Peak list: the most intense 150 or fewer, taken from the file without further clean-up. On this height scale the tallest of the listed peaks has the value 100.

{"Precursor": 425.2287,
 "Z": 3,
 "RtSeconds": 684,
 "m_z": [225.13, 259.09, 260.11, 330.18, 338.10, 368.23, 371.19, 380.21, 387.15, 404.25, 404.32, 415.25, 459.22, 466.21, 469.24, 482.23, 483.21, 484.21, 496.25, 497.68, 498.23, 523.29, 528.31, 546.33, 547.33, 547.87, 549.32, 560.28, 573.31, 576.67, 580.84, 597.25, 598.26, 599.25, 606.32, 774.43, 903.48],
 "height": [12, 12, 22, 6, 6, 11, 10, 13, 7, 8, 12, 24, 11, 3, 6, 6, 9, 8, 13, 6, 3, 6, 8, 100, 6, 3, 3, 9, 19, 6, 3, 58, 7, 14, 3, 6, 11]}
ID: QLEEDIAAKEK
ID confidence: 90%
Modified residues: none; Matched intensity: 54%; Cleavages seen: 5 of 10; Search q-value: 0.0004; Taxon: Ovis aries; Observed mass: 1272.664 Da; Order taken from the database: L2-E3, D5-I6, K9-K11
Peaks accounted for:
  404.25 y3+
  546.33 y5+
  774.43 y7+
  903.48 y8+
  573.31 y10++
  371.19 b3+
  528.31 y5-H2O+
  225.13 b2-NH3+
  482.23 b4-H2O+
  483.21 b4-NH3+
  597.25 b5-H2O+
  547.33 y5+ isotope

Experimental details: The analysed material came from Ovis aries. Digestion of the proteins employed trypsin. Instrument = timsTOF Pro.